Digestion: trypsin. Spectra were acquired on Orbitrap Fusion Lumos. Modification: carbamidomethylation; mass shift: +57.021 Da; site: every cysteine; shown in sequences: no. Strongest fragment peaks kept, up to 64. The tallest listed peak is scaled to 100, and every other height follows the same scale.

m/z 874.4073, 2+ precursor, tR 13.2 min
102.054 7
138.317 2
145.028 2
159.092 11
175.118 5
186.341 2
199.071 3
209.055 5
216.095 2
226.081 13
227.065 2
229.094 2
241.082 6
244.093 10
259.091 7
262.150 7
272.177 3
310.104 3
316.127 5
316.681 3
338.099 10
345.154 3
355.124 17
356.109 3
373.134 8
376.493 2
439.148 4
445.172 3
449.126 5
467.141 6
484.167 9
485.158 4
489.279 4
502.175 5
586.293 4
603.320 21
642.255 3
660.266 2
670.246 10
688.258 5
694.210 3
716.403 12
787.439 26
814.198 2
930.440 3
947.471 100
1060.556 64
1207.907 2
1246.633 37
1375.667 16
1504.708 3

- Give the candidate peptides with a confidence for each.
  ENEEWICAINNISR
How sure: 0.99
Lower-ranked matches: n/a

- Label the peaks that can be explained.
    102.054 a1
  159.092 Imm-W
  175.118 y1
  216.095 a2
  226.081 b2-H2O
  227.065 b2-NH3
  229.094 internal NN
  241.082 internal EE-H2O
  244.093 b2
  259.091 internal EE
  262.150 y2
  316.127 internal EW
  355.124 b3-H2O
  356.109 b3-NH3
  373.134 b3
  445.172 internal EEW
  484.167 b4-H2O
  489.279 y4
  502.175 b4
  586.293 y5-NH3
  603.320 y5
  670.246 b5-H2O
  688.258 b5
  716.403 y6
  787.439 y7
  930.440 y8-NH3
  947.471 y8
  1060.556 y9
  1246.633 y10
  1375.667 y11
  1504.708 y12

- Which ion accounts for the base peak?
  mz=947.471; ion=y8; description=the last 8 residues (CAINNISR), charge 1+

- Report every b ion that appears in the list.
  b2, b3, b4 and b5.

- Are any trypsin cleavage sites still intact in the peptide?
  None were missed.